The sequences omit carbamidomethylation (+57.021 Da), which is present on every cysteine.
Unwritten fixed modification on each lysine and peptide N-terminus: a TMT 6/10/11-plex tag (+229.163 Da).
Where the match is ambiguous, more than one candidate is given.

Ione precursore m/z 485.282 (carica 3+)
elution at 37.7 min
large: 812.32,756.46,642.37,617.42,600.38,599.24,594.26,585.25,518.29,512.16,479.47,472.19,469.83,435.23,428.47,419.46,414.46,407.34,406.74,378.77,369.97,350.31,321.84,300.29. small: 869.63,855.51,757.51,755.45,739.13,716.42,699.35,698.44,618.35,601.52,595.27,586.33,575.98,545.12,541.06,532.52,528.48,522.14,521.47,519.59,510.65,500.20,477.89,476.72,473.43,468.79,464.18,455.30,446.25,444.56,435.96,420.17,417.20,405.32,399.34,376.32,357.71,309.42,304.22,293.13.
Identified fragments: none
Assignment: unknown
Neutral mass: 1452.824 Da

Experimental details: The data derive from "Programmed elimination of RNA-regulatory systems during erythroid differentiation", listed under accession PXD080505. The study's record names Homo sapiens and Mus musculus. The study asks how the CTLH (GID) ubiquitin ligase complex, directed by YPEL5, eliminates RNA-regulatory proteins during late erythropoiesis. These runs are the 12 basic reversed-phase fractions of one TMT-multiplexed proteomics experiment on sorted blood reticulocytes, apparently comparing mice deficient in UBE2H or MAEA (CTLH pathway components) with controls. Sample conditions: material: sorted blood reticulocytes; method: TMT multiplexed, SPS-MS3 with FAIMS; fraction: BPRP fraction 03. Digestion: trypsin. Fragmentation by CID. Fragments were measured at unit resolution, so match them within 0.5 m/z.